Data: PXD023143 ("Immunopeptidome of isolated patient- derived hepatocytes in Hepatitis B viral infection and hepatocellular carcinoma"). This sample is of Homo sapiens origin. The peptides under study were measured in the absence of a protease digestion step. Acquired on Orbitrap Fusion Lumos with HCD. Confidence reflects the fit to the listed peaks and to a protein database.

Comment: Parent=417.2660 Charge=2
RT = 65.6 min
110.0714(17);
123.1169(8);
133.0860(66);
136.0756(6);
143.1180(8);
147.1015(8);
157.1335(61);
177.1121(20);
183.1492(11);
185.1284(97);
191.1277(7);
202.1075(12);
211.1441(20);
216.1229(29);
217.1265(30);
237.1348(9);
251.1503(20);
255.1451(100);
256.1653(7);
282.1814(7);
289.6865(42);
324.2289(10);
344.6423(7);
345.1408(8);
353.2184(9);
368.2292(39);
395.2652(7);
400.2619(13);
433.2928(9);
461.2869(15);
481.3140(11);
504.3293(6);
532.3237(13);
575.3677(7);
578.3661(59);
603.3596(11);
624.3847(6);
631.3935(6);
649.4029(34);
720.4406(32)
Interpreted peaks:
ion	m/z
y2	255.1451
y3	368.2292
y4	481.3140
y5	578.3661
y5^2	289.6865
y6	649.4029
y7	720.4406
b2	185.1284
b3	256.1653
b4	353.2184
y2-H2O	237.1348
a2	157.1335
internal PI-CO	183.1492
internal PI	211.1441
internal LH	251.1503
internal API	282.1814
internal PIL	324.2289
internal APIL	395.2652
internal PILH	461.2869
immonium H	110.0714
Match: IAAPILHV (almost certain, 99%)
PTMs: none
Calculated monoisotopic mass: 832.5171 Da
Mass error: +0.4 ppm
Explained intensity: 68%
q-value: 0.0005
From protein: Glutathione hydrolase 5 proenzyme (GGT5, P36269)
Protein's organism: Homo sapiens
Precursor neutral mass: 832.517 Da
Residues the ladder does not order: H7-V8